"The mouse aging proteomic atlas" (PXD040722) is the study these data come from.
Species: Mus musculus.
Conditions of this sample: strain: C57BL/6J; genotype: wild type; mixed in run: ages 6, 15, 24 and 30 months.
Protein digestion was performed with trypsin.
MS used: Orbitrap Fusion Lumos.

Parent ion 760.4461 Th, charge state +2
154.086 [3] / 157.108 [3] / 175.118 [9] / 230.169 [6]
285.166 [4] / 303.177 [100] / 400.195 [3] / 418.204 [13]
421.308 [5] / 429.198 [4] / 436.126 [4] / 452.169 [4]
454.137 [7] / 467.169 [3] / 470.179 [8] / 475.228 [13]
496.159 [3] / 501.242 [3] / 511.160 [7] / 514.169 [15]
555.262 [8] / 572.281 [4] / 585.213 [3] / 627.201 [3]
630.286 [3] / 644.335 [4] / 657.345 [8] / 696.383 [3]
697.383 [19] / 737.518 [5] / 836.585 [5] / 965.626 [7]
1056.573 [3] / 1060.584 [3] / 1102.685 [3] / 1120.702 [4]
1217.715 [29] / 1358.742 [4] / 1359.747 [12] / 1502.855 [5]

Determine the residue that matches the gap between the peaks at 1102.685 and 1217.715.
The gap is 115.030, which matches asparagine (N) with deamidation, residue mass 115.027.

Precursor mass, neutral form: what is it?
1518.878 Da = 2 × (m/z − 1.00728).

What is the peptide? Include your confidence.
[+304.2071]-K[+304.2071]VEHN[+0.9840]QR
Certainty: 99%

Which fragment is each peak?
  157.108 y1-H2O+
  175.118 y1+
  285.166 y2-H2O+
  303.177 y2+
  400.195 y3-H2O+
  418.204 y3+
  555.262 y4+
  737.518 b1+
  836.585 b2+
  965.626 b3+
  1102.685 b4+
  1217.715 b5+

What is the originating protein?
Cytochrome P450 2A4 (Cyp2a4, P15392), residues 251 to 257 (not unique: other genes encoding it, 1).